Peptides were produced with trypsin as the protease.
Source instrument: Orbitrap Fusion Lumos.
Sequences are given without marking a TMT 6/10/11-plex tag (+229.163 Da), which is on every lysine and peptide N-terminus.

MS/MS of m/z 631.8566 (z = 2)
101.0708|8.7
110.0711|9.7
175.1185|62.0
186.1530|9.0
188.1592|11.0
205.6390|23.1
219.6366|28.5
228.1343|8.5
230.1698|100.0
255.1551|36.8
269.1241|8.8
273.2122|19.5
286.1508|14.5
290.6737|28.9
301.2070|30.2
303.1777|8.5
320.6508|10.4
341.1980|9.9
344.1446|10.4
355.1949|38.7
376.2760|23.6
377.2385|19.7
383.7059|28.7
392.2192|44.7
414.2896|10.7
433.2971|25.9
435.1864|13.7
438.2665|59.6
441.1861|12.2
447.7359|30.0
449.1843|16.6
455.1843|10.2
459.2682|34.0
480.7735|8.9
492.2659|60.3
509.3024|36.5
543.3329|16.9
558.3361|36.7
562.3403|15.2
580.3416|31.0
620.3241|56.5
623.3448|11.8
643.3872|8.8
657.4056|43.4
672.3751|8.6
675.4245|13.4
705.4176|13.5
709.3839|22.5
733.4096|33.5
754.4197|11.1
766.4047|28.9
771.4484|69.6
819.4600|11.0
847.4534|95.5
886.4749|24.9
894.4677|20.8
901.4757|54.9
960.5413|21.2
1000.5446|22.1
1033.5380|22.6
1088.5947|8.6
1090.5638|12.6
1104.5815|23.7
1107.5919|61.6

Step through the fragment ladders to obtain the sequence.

Precursor at m/z 631.8566 and 2+, hence neutral mass 1261.699 Da.

The y ladder begins at 19.018 (water plus a proton) and is read from the C-terminus:
y1 175.1185: +156.1007 = R
y2 303.1777: +128.0592 = Q
y? 643.3872: +340.2095 = unidentified residues
y? 771.4484: +128.0612 = Q
y? 886.4749: +115.0265 = D
Last y ion to whole peptide (MH+): 376.23 = F with the terminal +229.16

b-ion ladder, read starting at the N-terminus, from a single proton (1.007):
b1 377.2385: +376.2312 = F with the terminal +229.16
b2 492.2659: +115.0274 = D
b3 620.3241: +128.0582 = Q
b4 733.4096: +113.0855 = L/I
b5 847.4534: +114.0438 = N
b6 960.5413: +113.0879 = L/I
b7 1088.5947: +128.0534 = Q
Mass difference, last b ion to MH+ minus H2O: 156.10 = R

It matches FDQLNIQR, which is 1261.698 Da by calculation. Telling L from I takes more than these masses.

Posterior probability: 99%
Fragment annotation:
- 175.12: y1 +R
- 303.18: y2 +Q
- 643.39: y5 +LNI
- 771.45: y6 +Q
- 886.47: y7 +D
- 377.24: b1 +F
- 492.27: b2 +D
- 620.32: b3 +Q
- 733.41: b4 +L
- 847.45: b5 +N
- 960.54: b6 +I
- 1088.59: b7 +Q
- 286.15: y2-17
- 754.42: y6-17
- 705.42: a4
- 819.46: a5
- 623.34: prec-17^2+
- 101.07: imm. Q
- 230.17: cleaved tag